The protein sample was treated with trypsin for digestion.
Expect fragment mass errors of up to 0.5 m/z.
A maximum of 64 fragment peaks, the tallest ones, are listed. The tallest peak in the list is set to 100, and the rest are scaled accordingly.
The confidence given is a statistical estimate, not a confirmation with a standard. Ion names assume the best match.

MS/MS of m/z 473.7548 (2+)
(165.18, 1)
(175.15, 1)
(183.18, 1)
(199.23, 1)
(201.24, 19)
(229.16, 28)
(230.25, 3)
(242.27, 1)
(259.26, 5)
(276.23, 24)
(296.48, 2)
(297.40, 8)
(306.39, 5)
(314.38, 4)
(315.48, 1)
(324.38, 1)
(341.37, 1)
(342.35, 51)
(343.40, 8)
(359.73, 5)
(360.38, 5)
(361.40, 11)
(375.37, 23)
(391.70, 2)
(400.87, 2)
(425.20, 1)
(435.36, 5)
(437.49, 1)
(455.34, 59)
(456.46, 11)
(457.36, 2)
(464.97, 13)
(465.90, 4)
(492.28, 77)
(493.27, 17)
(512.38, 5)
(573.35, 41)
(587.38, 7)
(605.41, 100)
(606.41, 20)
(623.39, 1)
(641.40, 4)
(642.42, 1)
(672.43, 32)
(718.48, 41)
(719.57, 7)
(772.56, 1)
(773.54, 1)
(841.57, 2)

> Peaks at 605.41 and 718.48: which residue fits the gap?
A difference of 113.07 is observed; it matches leucine or isoleucine (L/I), residue mass 113.08.

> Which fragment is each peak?
306.39 (y2 +MR); 435.36 (y3 +E); 492.28 (y4 +G); 605.41 (y5 +L); 718.48 (y6 +I); 359.73 (y6^2); 229.16 (b2 +DL); 342.35 (b3 +I); 455.34 (b4 +L); 512.38 (b5 +G); 641.40 (b6 +E); 587.38 (y5-18); 201.24 (a2); 314.38 (a3); 464.97 (precursor-18^2); 456.46 (b4 iso1); 493.27 (y4 iso1); 606.41 (y5 iso1); 642.42 (b6 iso1); 719.57 (y6 iso1)

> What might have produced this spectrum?
DLILGEMR
Confidence in the match: confident
Alternative assignments: none in contention